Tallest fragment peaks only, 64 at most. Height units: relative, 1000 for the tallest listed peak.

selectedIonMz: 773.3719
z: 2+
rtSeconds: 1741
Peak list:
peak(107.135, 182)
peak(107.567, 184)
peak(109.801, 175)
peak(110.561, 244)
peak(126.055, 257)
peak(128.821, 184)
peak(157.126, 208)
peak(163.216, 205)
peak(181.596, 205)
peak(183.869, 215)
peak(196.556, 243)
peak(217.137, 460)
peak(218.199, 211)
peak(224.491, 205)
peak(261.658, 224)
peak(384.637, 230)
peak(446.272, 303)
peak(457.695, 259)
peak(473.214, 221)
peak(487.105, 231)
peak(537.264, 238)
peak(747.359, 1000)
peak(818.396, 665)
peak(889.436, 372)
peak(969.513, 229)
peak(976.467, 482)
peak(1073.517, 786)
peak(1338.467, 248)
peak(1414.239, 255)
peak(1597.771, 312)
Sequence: MINNPSAAPSAETSR
P(correct): 0.90
Mods: none | Calculated monoisotopic mass: 1544.7253 Da | Matched intensity: 46% | Cleavages seen: 5 of 14 | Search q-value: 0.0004 | Protein's organism: Sparus aurata | Cleavage: one end was not made by the enzyme
Peak annotations: [(217.137, "a2"), (473.214, "b4"), (537.264, "y11^2"), (747.359, "y7"), (818.396, "y8"), (889.436, "y9"), (976.467, "y10"), (1073.517, "y11")]

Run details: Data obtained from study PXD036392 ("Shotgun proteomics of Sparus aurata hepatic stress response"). Taxon: Sparus aurata. The sample: material: liver; trial: net handling; time: 45 days. Protein cleavage by trypsin. Instrument used: Q Exactive.